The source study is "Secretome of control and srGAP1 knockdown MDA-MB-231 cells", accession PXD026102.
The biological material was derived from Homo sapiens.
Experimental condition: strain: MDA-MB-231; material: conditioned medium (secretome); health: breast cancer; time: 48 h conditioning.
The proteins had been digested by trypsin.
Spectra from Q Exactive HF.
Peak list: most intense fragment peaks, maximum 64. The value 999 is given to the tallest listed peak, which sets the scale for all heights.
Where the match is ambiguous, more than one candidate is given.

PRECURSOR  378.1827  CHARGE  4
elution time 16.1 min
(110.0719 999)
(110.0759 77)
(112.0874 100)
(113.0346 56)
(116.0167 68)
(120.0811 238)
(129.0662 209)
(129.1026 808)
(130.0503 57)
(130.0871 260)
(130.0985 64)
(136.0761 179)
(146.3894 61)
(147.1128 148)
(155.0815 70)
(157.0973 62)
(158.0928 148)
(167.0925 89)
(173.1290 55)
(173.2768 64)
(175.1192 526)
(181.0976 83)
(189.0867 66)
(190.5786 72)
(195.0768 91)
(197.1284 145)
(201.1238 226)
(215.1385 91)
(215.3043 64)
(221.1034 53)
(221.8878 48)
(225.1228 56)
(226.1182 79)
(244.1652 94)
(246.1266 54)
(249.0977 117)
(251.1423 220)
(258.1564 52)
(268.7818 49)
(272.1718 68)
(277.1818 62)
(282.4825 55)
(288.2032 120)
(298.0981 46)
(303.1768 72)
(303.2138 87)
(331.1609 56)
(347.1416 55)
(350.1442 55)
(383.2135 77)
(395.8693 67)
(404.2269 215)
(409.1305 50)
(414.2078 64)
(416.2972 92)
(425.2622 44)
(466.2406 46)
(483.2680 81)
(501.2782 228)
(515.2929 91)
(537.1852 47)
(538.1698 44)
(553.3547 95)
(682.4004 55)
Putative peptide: QC[+57.0215]HEC[+57.0215]IEHIRK
Conf.: 99%
Next best: n/a
PTMs: carbamidomethylation on C2 and carbamidomethylation on C5 | Backbone bonds with an ion: 5 of 10 | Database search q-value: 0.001 | Protein match: Probable serine carboxypeptidase CPVL (CPVL, Q9H3G5) | Residues: 270-280 | Protein's organism: Homo sapiens | Residues the ladder does not order: Q1-I6
Fragment matches:
- Imm-H, 110.0719
- Imm-R-NH3, 112.0874
- y1-H2O, 129.1026
- y1-NH3, 130.0871
- y1, 147.1128
- y4++, 277.1818
- y2, 303.2138
- b3-NH3, 409.1305
- y3, 416.2972
- b4-H2O, 537.1852
- b4-NH3, 538.1698
- y4, 553.3547
- y5, 682.4004